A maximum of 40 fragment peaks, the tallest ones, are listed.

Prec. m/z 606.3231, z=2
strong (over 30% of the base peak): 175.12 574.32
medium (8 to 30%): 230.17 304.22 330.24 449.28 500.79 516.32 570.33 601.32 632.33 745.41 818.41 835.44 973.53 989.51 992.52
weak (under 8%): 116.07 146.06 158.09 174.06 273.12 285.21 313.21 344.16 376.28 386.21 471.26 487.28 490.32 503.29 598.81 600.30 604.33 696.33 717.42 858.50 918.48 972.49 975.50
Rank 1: [+229.1629]-M[+15.9949]W[+3.9949]EILDR
Certainty: 90%
Next best: none found
Elemental formula: C50[13C]4H87N12[15N]O16S | Mass error: +8.0 ppm | Explained intensity: 24% | Backbone bonds with an ion: 3 of 6 | Precursor neutral mass: 1210.632 Da
Peak labels: 175.12 [y1] | 516.32 [y4] | 835.44 [y6] | 696.33 [b3] | 158.09 [y1-NH3] | 273.12 [y2-NH3] | 386.21 [y3-NH3] | 818.41 [y6-NH3] | 230.17 [intact tag]

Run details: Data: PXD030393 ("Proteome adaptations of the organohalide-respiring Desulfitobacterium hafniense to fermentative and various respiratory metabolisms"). Sample origin: Desulfitobacterium hafniense DCB-2. Recorded for this sample: strain: DCB-2; material: cells; extract: OFF-Gel peptide fraction; fraction: 02. The digestion used trypsin. Fragmentation by HCD; spectra measured on Orbitrap Fusion Lumos.